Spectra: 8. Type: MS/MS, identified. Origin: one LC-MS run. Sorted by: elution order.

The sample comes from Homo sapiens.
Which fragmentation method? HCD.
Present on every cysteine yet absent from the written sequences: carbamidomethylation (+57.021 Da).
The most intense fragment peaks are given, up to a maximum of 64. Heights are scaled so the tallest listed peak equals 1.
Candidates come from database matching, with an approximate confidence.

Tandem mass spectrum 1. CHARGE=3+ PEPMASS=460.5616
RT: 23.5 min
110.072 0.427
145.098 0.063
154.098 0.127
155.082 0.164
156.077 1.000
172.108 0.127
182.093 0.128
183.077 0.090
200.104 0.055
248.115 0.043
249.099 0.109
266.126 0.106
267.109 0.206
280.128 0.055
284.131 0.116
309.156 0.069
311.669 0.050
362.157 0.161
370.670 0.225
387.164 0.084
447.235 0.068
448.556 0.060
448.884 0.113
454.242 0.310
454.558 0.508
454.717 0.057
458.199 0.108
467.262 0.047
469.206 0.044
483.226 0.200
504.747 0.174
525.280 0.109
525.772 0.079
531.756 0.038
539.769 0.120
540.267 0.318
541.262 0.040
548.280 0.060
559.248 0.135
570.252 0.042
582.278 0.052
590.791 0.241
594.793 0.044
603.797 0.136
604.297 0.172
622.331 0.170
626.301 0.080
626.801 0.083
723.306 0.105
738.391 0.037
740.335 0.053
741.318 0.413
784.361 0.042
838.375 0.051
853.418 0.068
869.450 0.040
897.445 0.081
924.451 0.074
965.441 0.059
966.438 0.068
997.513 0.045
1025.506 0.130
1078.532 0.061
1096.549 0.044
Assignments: 110.072 is imm H; 156.077 is y1; 172.108 is a2; 182.093 is b2-H2O; 183.077 is b2-NH3; 200.104 is b2; 266.126 is y2-H2O; 267.109 is y2-NH3; 311.669 is y6++; 370.670 is b7-H2O++; 387.164 is int DRD; 447.235 is y8++; 454.242 is y4; 454.558 is precursor-H2O+++; 454.717 is b9-H2O++; 458.199 is int ADRD; 467.262 is int PAGLQ; 469.206 is b5-H2O; 483.226 is b10-H2O++; 504.747 is y9++; 525.280 is y5; 531.756 is y10-NH3++; 539.769 is b11-H2O++; 540.267 is y10++; 582.278 is y11-NH3++; 590.791 is y11++; 603.797 is b12-H2O++; 604.297 is b12-H2O++ M+1; 622.331 is y6; 740.335 is b7-H2O; 741.318 is b7-NH3; 838.375 is b8-NH3; 965.441 is b10-H2O; 966.438 is b10-NH3; 1078.532 is b11-H2O; 1096.549 is b11
Likeliest peptide: QATADRDPAGLQH
Certainty: high, 99%
Monoisotopic mass: 1378.6589 Da | Organism: Homo sapiens

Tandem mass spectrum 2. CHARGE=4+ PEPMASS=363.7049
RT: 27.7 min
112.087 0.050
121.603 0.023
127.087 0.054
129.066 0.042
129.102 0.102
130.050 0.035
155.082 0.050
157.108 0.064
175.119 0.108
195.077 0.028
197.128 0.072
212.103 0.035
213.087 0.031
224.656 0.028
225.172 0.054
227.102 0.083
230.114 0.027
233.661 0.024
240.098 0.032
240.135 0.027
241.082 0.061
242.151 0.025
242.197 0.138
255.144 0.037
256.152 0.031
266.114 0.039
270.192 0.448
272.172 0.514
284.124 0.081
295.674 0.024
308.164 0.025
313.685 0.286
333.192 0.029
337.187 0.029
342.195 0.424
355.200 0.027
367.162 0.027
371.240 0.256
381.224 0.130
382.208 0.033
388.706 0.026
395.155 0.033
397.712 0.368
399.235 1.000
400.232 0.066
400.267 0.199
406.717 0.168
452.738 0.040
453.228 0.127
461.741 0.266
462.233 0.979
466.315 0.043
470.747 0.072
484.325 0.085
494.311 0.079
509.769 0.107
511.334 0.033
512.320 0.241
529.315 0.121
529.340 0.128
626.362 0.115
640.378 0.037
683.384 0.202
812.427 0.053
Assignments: 112.087 is imm R-NH3; 127.087 is b2-NH3++; 155.082 is int GP; 157.108 is y1-H2O; 175.119 is y1; 227.102 is int PE; 242.151 is int LQ; 242.197 is a2; 255.144 is y2-NH3; 256.152 is y4-H2O++; 266.114 is int EGP-H2O; 270.192 is b2; 272.172 is y2; 284.124 is int EGP; 313.685 is y5++; 333.192 is y6-H2O++; 337.187 is int PEK-H2O; 342.195 is y6++; 355.200 is int PEK; 371.240 is a3; 381.224 is b3-H2O; 382.208 is b3-NH3; 397.712 is y7-H2O++; 399.235 is b3; 400.267 is y3; 406.717 is y7++; 461.741 is y8-H2O++; 462.233 is y8-NH3++; 470.747 is y8++; 484.325 is a4; 494.311 is b4-H2O; 512.320 is b4; 626.362 is y5; 640.378 is b5; 683.384 is y6; 812.427 is y7
Likeliest peptide: RLELQEGPEKPR
Certainty: high, 99%
Monoisotopic mass: 1450.7892 Da | Organism: Homo sapiens

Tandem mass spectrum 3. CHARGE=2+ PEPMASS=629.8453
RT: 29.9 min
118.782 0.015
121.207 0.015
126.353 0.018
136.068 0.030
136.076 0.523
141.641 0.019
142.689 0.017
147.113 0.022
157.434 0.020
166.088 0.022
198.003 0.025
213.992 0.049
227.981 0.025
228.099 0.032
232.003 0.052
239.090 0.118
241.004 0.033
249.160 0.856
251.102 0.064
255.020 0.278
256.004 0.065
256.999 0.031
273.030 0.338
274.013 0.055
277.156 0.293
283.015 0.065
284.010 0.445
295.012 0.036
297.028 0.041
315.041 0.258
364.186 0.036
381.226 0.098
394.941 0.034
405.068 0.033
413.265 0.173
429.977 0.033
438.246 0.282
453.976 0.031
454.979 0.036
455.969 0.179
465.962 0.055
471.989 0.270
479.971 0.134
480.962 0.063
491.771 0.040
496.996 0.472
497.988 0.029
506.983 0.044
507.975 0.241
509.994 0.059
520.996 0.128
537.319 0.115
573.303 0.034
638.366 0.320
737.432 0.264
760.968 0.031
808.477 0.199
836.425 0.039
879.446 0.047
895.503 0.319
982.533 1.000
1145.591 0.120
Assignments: 136.076 is imm Y; 147.113 is y1; 249.160 is a2; 251.102 is int YS; 277.156 is b2; 364.186 is b3; 381.226 is y3; 438.246 is y4; 491.771 is y10++; 537.319 is y5; 573.303 is y11++; 638.366 is y6; 737.432 is y7; 808.477 is y8; 895.503 is y9; 982.533 is y10; 1145.591 is y11
Likeliest peptide: LYSSAVTVGPHK
Certainty: high, 99%
Monoisotopic mass: 1257.6717 Da | Organism: Homo sapiens

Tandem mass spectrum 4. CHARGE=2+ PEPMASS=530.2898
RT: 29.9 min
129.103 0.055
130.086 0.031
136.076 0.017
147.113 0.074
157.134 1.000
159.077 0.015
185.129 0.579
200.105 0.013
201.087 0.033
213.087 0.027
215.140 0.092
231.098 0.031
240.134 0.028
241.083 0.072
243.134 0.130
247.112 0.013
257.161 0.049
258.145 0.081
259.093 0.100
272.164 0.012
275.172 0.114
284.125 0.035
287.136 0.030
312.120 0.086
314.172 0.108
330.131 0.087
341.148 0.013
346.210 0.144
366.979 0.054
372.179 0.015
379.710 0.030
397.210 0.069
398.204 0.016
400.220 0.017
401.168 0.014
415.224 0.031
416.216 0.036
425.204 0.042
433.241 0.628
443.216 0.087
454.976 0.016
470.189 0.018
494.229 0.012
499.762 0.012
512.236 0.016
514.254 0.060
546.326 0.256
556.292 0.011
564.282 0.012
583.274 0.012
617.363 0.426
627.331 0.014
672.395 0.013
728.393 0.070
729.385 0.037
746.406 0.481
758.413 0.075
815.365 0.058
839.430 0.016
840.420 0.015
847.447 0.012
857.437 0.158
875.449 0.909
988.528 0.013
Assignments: 129.103 is y1-H2O; 130.086 is y1-NH3; 147.113 is y1; 157.134 is a2; 159.077 is int SA; 185.129 is b2; 200.105 is int AQ; 201.087 is int EA; 215.140 is int LE-CO; 231.098 is int EE-CO; 241.083 is int EE-H2O; 243.134 is int LE; 257.161 is y2-H2O; 258.145 is y2-NH3; 259.093 is int EE; 275.172 is y2; 287.136 is int SAQ; 312.120 is int EEA-H2O; 314.172 is b3; 330.131 is int EEA; 346.210 is y3; 372.179 is int LEE; 400.220 is int ISAQ; 416.216 is y4-NH3; 425.204 is b4-H2O; 433.241 is y4; 443.216 is b4; 514.254 is b5; 546.326 is y5; 617.363 is y6; 627.331 is b6; 728.393 is y7-H2O; 729.385 is y7-NH3; 746.406 is y7; 857.437 is y8-H2O; 875.449 is y8; 988.528 is y9
Likeliest peptide: ALEEAISAQK
Certainty: high, 99%
Monoisotopic mass: 1058.5608 Da | Organism: Homo sapiens

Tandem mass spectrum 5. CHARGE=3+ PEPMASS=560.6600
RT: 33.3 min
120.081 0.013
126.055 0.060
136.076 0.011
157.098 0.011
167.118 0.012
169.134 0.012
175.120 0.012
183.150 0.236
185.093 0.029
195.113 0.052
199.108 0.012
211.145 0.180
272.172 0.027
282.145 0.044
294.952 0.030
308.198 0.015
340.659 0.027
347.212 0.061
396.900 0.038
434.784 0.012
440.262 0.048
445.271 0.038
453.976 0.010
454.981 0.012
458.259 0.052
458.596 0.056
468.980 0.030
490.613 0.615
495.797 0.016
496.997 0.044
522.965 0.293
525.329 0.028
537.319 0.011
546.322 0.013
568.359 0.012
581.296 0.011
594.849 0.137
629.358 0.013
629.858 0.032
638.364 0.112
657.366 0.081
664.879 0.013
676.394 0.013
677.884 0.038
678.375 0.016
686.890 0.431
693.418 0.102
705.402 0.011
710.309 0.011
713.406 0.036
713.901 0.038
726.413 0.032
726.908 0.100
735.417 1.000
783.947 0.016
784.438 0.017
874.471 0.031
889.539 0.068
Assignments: 157.098 is int PS-CO; 167.118 is int PP-CO; 175.120 is y1; 183.150 is a2; 185.093 is int PS; 195.113 is int PP; 199.108 is int PT; 211.145 is b2; 272.172 is y2; 282.145 is int PPS; 308.198 is b3; 347.212 is y6++; 445.271 is y8++; 490.613 is y14+++; 495.797 is y9++; 522.965 is y15+++; 525.329 is y4; 537.319 is y10-H2O++; 546.322 is y10++; 581.296 is int PPSPTT; 594.849 is y11++; 629.358 is y12-H2O++; 638.364 is y12++; 676.394 is y6-NH3; 677.884 is y13-H2O++; 678.375 is y13-NH3++; 686.890 is y13++; 693.418 is y6; 726.413 is y14-H2O++; 726.908 is y14-NH3++; 735.417 is y14++; 783.947 is y15++; 889.539 is y8
Likeliest peptide: LPPPSPTTPVPAPRPR
Certainty: high, 99%
Monoisotopic mass: 1678.9519 Da | Organism: Homo sapiens

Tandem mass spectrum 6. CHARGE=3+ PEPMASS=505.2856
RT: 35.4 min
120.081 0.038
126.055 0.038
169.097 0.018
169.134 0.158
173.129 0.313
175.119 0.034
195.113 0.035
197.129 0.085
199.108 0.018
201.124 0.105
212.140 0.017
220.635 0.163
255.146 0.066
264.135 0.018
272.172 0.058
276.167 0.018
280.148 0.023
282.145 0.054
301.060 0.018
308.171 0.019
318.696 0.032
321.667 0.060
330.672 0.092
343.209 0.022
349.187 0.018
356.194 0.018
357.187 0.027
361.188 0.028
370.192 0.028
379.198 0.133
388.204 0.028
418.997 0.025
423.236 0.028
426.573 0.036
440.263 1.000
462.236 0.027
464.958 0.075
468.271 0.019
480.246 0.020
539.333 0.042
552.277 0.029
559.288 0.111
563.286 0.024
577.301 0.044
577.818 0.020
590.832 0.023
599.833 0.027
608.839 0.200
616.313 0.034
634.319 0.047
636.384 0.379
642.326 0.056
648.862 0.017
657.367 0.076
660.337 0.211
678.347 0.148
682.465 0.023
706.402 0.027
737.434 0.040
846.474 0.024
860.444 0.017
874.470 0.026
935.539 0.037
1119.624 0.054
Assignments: 169.097 is int PA; 169.134 is int PV-CO; 173.129 is a2; 175.119 is y1; 195.113 is int PP; 197.129 is int PV; 199.108 is int PT; 201.124 is b2; 220.635 is y4++; 255.146 is y2-NH3; 264.135 is int PPS-H2O; 272.172 is y2; 282.145 is int PPS; 318.696 is y6++; 343.209 is y3; 379.198 is int PPPS; 423.236 is y4-NH3; 440.263 is y4; 468.271 is y9++; 480.246 is int PPSPT; 539.333 is y5; 577.301 is int PPPSPT; 599.833 is y12-H2O++; 608.839 is y12++; 636.384 is y6; 657.367 is y13++; 737.434 is y7; 935.539 is y9; 1119.624 is y11
Likeliest peptide: SLPPPSPTTPVPAPR
Certainty: high, 99%
Monoisotopic mass: 1512.8300 Da | Organism: Homo sapiens

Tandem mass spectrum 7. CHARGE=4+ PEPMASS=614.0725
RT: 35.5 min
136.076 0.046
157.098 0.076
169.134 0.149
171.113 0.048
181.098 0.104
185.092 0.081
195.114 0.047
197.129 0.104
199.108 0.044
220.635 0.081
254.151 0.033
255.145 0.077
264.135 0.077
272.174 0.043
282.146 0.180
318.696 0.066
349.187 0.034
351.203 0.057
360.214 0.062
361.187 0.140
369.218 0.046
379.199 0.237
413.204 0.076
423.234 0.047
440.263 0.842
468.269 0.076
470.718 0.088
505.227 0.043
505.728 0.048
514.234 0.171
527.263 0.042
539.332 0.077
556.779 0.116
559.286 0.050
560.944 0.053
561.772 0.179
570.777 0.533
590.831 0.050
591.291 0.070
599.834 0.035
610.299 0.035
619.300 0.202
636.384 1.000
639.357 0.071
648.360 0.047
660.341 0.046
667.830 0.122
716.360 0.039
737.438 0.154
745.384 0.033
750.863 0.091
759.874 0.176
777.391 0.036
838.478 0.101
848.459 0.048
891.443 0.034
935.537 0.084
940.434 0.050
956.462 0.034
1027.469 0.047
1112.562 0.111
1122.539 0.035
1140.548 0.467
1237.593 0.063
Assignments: 136.076 is imm Y; 157.098 is a2; 169.134 is int PV-CO; 171.113 is int PT-CO; 181.098 is int PT-H2O; 185.092 is b2; 195.114 is int PP; 197.129 is int PV; 199.108 is int PT; 220.635 is y4++; 255.145 is y2-NH3; 264.135 is int PPS-H2O; 272.174 is y2; 282.146 is int PPS; 318.696 is y6++; 360.214 is y7-H2O++; 369.218 is y7++; 379.199 is int PPPS; 413.204 is b7++; 423.234 is y4-NH3; 440.263 is y4; 468.269 is y9++; 470.718 is b8++; 505.227 is b9-H2O++; 505.728 is b9-H2O++ M+1; 514.234 is b9++; 539.332 is y5; 561.772 is b10-H2O++; 570.777 is b10++; 591.291 is b5; 599.834 is y12-H2O++; 610.299 is b11-H2O++; 619.300 is b11++; 636.384 is y6; 648.360 is y13-H2O++; 667.830 is b12++; 716.360 is b13++; 737.438 is y7; 750.863 is b14-H2O++; 759.874 is b14++; 838.478 is y8; 935.537 is y9; 940.434 is b8; 1027.469 is b9; 1122.539 is b10-H2O; 1140.548 is b10; 1237.593 is b11
Likeliest peptide: SPYSRPHDSLPPPSPTTPVPAPR
Certainty: high, 99%
Monoisotopic mass: 2452.2499 Da | Organism: Homo sapiens

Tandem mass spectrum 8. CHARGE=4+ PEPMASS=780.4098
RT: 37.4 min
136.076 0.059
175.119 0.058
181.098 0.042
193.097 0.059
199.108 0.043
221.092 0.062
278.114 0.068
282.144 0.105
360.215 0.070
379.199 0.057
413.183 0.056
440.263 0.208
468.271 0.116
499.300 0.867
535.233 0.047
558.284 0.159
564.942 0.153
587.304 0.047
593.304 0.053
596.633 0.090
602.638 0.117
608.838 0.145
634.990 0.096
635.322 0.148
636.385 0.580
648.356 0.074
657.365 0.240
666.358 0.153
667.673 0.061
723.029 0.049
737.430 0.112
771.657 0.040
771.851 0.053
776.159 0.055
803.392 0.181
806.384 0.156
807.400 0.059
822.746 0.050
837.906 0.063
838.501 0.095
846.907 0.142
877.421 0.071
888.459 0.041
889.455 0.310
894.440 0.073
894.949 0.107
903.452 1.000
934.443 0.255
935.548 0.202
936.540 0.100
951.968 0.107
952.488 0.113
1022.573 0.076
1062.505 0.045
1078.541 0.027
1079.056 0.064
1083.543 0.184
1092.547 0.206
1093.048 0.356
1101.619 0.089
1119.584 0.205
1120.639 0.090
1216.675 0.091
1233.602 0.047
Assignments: 136.076 is imm Y; 175.119 is y1; 181.098 is int PT-H2O; 199.108 is int PT; 282.144 is int PPS; 360.215 is y7-H2O++; 379.199 is int PPPS; 440.263 is y4; 468.271 is y9++; 564.942 is b15+++; 602.638 is b16+++; 608.838 is y12++; 634.990 is b17+++; 635.322 is b17+++ M+1; 636.385 is y6; 657.365 is y13++; 666.358 is b6; 737.430 is y7; 776.159 is precursor-NH3++++; 803.392 is b14++; 837.906 is b15-H2O++; 846.907 is b15++; 894.440 is b16-H2O++; 894.949 is b16-NH3++; 903.452 is b16++; 951.968 is b17++; 1022.573 is y10; 1083.543 is b20-H2O++; 1092.547 is b20++; 1093.048 is b20++ M+1; 1101.619 is y11-H2O; 1216.675 is y12; 1233.602 is b23-NH3++
Likeliest peptide: SLPRPDSPYSRPHDSLPPPSPTTPVPAPR
Certainty: fairly high, 90%
Monoisotopic mass: 3117.5996 Da | Organism: Homo sapiens